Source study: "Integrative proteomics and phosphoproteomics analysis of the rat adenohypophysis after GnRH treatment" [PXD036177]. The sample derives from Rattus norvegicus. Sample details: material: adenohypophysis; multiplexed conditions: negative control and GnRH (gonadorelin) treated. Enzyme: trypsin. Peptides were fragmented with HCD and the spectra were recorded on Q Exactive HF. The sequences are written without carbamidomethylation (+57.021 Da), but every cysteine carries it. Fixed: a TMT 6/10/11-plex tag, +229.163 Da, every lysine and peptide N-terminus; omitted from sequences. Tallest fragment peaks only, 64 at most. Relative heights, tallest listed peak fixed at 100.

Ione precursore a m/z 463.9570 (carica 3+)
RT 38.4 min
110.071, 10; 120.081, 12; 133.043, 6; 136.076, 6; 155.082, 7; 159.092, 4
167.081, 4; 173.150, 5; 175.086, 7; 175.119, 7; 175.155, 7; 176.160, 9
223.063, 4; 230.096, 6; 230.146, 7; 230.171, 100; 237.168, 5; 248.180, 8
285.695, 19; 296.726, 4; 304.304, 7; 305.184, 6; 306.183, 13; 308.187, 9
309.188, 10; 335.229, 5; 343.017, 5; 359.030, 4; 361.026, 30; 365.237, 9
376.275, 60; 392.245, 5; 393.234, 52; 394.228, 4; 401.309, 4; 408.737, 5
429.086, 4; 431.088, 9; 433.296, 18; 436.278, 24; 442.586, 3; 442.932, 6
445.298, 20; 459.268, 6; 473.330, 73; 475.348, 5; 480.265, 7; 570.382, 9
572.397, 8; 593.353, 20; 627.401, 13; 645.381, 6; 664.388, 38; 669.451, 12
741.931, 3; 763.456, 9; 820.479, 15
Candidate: YSLAVGPPK [99%]
Mods: only the fixed ones | Formula: C60[13C]8H110N12[15N]2O16 | Monoisotopic mass: 1388.8433 Da | Precursor mass error: +4.2 ppm | Share of listed intensity explained: 57% | Backbone bonds with an ion: 8 of 8 | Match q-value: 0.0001
Fragment assignments: 230.171 -> intact tag; 473.330 -> y2; 376.275 -> y1; 393.234 -> b1; 664.388 -> b4; 593.353 -> b3; 285.695 -> y3^2; 820.479 -> b6; 627.401 -> y4; 570.382 -> y3; 763.456 -> b5; 365.237 -> a1; 155.082 -> internal GP; 480.265 -> b2; 136.076 -> immonium Y; 237.168 -> y2^2